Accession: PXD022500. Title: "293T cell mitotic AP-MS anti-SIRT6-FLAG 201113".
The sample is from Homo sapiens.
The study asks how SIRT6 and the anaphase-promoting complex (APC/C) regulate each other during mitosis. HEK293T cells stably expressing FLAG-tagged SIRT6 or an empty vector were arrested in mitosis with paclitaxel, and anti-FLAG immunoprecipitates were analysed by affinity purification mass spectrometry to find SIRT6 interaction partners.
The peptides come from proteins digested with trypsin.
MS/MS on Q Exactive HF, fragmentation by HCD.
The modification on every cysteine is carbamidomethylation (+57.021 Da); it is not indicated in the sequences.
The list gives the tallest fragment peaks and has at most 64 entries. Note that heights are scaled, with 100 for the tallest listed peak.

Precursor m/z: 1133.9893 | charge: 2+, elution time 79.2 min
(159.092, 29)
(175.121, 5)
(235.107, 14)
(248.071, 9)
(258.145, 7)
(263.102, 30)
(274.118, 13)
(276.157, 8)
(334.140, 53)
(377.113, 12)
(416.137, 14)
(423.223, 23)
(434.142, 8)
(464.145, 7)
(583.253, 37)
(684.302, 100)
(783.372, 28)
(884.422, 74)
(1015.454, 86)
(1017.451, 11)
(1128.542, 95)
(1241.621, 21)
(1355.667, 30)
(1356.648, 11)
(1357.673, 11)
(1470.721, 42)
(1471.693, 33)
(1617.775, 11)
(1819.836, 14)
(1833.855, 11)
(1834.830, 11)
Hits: {"WSCTDFDNILMTVTCFEK": "90%"}
Chemical formula: C99H147N23O32S3 | Theoretical neutral mass: 2265.9745 Da | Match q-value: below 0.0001 | Source protein: Tyrosine-protein kinase JAK1 (JAK1, P23458) | Protein positions: 467-484 | Taxon: Homo sapiens | Observed mass: 2265.964 Da | Order not shown by the fragments: W1-S2, T4-D5, E17-K18
Interpreted peaks:
(159.092, 29) <immonium W>
(175.121, 5) <none>
(235.107, 14) <int. DF-CO>
(248.071, 9) <int. SC>
(258.145, 7) <y2-H2O>
(263.102, 30) <int. DF>
(274.118, 13) <b2>
(276.157, 8) <y2>
(334.140, 53) <none>
(377.113, 12) <int. CTD>
(416.137, 14) <b3-H2O>
(423.223, 23) <y3>
(434.142, 8) <b3>
(464.145, 7) <int. SCTD>
(583.253, 37) <y4>
(684.302, 100) <y5>
(783.372, 28) <y6>
(884.422, 74) <y7>
(1015.454, 86) <y8>
(1017.451, 11) <none>
(1128.542, 95) <y9>
(1241.621, 21) <y10>
(1355.667, 30) <y11>
(1356.648, 11) <none>
(1357.673, 11) <none>
(1470.721, 42) <y12>
(1471.693, 33) <none>
(1617.775, 11) <y13>
(1819.836, 14) <none>
(1833.855, 11) <y15>
(1834.830, 11) <none>